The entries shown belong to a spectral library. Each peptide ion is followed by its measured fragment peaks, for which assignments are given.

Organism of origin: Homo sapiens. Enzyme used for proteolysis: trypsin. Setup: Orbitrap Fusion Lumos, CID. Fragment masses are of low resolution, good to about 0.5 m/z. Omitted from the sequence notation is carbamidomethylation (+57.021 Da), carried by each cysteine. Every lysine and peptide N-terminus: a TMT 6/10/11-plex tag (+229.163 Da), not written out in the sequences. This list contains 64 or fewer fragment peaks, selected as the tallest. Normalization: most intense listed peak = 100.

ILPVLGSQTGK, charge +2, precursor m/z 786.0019
1417.96  8
1416.95  8
1415.95  4
1414.96  10
1413.95  11
1342.96  6
1229.87  32
1228.88  8 y10
1139.82  3
1116.77  100
1115.80  39 y9
1098.74  3 y9-NH3
1059.74  2
1058.72  3
1038.75  4
1019.66  4 b8-H2O
920.67  12
919.66  10 y7
910.81  2
895.66  4
823.70  4
822.67  3 b6
807.55  17
806.58  16 y6
777.66  11
768.61  6
766.68  10
765.64  11 b5
764.55  6
763.53  2
762.47  2
758.56  2
754.55  5
750.59  5
749.58  6 y5
721.14  3
687.47  2
677.46  4
675.37  2
673.53  2
662.48  3 y4
653.58  7
652.57  9 b4
625.55  2
624.56  3 a4
615.47  5
558.80  4
553.44  2 b3
535.47  3
534.42  7 y3
514.32  2
513.31  2
457.40  17
456.41  39 b2
434.39  2 y2+i
433.39  6 y2
428.45  4 a2
376.33  4 y1
344.31  8
343.31  28 b1
342.32  4
316.35  3
315.34  12 a1
230.21  10
Assignment confidence: confident